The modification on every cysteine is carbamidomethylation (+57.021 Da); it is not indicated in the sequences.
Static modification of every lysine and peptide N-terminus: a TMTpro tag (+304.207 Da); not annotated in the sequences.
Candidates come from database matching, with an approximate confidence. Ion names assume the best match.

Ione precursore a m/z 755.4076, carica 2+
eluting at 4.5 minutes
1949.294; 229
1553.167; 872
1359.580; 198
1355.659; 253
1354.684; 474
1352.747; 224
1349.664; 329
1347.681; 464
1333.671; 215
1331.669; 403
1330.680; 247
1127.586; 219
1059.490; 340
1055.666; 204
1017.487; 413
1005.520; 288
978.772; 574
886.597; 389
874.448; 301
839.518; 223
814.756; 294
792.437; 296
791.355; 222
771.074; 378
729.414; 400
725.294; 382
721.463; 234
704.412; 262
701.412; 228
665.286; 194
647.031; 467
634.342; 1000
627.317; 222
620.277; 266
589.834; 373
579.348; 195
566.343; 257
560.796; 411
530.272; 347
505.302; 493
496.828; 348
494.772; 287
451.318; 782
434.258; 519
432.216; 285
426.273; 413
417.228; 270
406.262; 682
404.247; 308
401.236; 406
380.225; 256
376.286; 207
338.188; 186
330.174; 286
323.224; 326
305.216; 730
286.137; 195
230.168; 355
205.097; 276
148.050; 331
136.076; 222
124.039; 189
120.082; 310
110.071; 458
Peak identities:
| m/z | ion |
|---|---|
| 451.32 | y1 |
| 566.34 | y2 |
| 729.41 | y3 |
| 1005.52 | y5 |
| 434.26 | b1 |
| 505.30 | b2 |
| 634.34 | b3 |
| 1059.49 | b6 |
| 530.27 | y6-NH3 2+ |
| 406.26 | a1 |
| 120.08 | immonium F |
| 136.08 | immonium Y |
| 305.22 | intact tag |
Matches: {"EAEFYDK": "99%"}
Mods: only the fixed ones | Monoisotopic mass: 1508.8008 Da | Intensity explained: 28% | Cleavages seen: 6 of 6 | Protein: Zinc finger FYVE domain-containing protein 21 (ZFYVE21, Q9BQ24) | Location: 106-112 | Neutral mass: 1508.801 Da | Residues whose order the peaks leave open: none

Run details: Organism: Homo sapiens. Recorded for this sample: run type: fraction series; material: spinal cord tissue; extract: high-pH reversed-phase peptide fraction; fraction: 55. enzyme=trypsin. Which instrument and fragmentation? Orbitrap Astral and HCD.